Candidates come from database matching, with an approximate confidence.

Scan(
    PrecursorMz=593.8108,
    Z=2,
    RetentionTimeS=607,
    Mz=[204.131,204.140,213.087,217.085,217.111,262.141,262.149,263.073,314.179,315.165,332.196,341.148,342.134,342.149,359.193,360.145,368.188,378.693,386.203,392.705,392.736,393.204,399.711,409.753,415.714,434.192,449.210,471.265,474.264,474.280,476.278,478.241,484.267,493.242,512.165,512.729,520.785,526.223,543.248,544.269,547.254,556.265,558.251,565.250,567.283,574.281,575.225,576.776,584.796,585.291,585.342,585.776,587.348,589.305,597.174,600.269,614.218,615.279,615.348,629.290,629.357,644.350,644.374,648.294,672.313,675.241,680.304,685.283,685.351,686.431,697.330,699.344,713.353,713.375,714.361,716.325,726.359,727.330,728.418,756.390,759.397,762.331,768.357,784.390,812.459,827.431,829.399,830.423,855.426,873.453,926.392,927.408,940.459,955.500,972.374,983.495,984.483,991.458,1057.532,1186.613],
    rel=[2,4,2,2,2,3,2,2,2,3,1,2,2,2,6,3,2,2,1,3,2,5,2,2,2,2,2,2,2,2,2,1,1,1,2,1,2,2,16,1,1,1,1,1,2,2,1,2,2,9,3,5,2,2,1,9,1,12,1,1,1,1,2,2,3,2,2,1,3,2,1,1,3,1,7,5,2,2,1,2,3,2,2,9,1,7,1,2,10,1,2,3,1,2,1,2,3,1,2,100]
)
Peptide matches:
- RAEAN(+0.98)GLAAQGK | almost certain
Elemental formula: C48H83N17O18
Monoisotopic mass: 1185.6102 Da
Precursor mass error: -2.7 ppm
Matched intensity: 54%
Observed mass: 1185.607 Da
Order taken from the database: R1-E3, G11-K12
Ion assignments: 204.131 = y2; 314.179 = y7-NH3^2; 315.165 = y3-NH3; 332.196 = y3; 386.203 = y4-NH3; 392.705 = b8^2; 415.714 = y9^2; 474.264 = y5; 526.223 = b5-NH3; 543.248 = b5; 584.796 = p-H2O^2; 585.291 = p-NH3^2; 587.348 = y6; 600.269 = b6; 644.374 = y7; 713.353 = b7; 756.390 = a8; 759.397 = y8; 784.390 = b8; 827.431 = a9; 830.423 = y9; 855.426 = b9; 983.495 = b10; 1186.613 = p

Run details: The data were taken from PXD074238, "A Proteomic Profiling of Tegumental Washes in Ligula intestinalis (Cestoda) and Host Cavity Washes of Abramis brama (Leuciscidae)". The study characterises the host–parasite interface between Ligula intestinalis plerocercoids and their fish host, the common bream. Proteomes of tegumental washes from the parasite surface and of body cavity washes from infected and uninfected bream were compared, with each sample run in duplicate. Experimental condition: extract: PBS wash with protease inhibitors. The sample was digested using trypsin. What were the spectra measured on? timsTOF Pro.